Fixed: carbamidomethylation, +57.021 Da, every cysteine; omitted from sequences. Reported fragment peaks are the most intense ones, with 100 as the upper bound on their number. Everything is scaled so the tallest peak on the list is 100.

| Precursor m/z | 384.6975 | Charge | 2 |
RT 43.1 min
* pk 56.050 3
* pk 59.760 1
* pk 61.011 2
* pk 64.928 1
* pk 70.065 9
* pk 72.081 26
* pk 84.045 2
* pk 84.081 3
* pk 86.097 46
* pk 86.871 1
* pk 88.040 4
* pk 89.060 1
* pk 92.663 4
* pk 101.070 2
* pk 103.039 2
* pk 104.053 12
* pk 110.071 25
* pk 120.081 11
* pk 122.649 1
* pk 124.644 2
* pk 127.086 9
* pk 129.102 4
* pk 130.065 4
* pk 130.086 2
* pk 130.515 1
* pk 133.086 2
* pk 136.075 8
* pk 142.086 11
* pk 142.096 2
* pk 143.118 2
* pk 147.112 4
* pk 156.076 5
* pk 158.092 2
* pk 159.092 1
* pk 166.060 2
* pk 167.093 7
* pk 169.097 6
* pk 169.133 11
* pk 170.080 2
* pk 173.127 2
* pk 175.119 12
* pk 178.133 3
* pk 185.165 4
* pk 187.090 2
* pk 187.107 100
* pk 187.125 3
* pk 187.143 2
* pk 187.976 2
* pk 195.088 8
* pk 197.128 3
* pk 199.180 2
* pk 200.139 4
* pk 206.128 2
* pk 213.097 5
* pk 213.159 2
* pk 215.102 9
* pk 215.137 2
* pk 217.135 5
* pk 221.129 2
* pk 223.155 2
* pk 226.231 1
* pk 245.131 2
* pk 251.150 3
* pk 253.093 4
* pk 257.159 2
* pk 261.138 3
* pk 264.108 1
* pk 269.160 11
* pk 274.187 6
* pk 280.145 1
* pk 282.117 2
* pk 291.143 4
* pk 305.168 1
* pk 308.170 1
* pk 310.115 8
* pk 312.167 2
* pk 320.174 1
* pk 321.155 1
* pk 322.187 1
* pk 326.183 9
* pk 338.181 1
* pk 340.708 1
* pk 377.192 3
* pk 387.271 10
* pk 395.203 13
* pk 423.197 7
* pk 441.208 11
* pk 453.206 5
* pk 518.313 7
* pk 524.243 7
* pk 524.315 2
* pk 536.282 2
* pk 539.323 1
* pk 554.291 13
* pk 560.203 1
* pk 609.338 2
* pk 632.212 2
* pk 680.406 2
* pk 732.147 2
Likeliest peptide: DVLDGHL
ID confidence: tentative
Precursor neutral mass: 767.380 Da
Peak annotations:
m/z 72.08: V immonium
m/z 86.10: L/I immonium
m/z 88.04: a1
m/z 110.07: H immonium
m/z 167.09: int. GH-28
m/z 185.17: int. VL-28
m/z 187.11: a2
m/z 195.09: int. GH
m/z 213.16: int. VL
m/z 215.10: b2
m/z 251.15: y2-18
m/z 269.16: y2
m/z 308.17: y3-18
m/z 310.12: int. DGH
m/z 326.18: y3
m/z 423.20: y4-18
m/z 441.21: y4
m/z 536.28: y5-18
m/z 554.29: y5

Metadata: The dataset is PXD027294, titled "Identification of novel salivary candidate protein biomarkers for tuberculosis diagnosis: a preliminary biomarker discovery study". Origin (species): Homo sapiens. Salivary proteins methanol/chloroform precipitated, FASP trypsin digestion, C18 desalting; nanoLC C18 (60 min 6-40% acetonitrile gradient) on Q Exactive Orbitrap, top-10 data-dependent acquisition, positive mode. Recorded for this sample: material: saliva. Proteolysis was carried out with trypsin. Recorded with HCD fragmentation (instrument: Q Exactive).